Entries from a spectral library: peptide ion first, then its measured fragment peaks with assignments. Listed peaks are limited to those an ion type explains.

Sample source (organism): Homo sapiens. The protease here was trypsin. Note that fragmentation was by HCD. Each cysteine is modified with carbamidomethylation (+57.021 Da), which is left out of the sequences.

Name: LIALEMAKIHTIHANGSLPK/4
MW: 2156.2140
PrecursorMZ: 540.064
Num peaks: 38
110.072 7 Imm-H
129.103 18 y1-18
130.088 5 y1-17
147.114 11 y1
157.135 40 int(IA-28)
185.130 29 int(IA)
199.182 100 a2
215.141 5 int(TI)
226.157 15 y2-18
227.177 29 b2
243.135 10 int(LE)
244.167 55 y2
258.146 5 int(GSL)
298.215 9 b3
314.173 15 int(ALE)
412.227 21 y8^2+
519.295 5 y10^2+
582.987 10 y16^3+
583.319 13 y16^3+ isotope
587.825 10 y11^2+
615.354 10 y6
620.683 15 y17^3+
621.015 20 y17^3+ isotope
644.361 58 y12^2+
682.056 7 y19^3+
682.386 12 y19^3+ isotope
686.389 16 y7
708.416 11 y13^2+
708.915 11 y13^2+ isotope
743.933 18 y14^2+
800.453 6 y15-18^2+
809.451 21 y15^2+
823.448 20 y8
864.972 9 y16-18^2+
873.975 24 y16^2+
874.477 30 y16^2+ isotope
1037.582 8 y10
1174.640 7 y11
Estimated confidence: 99%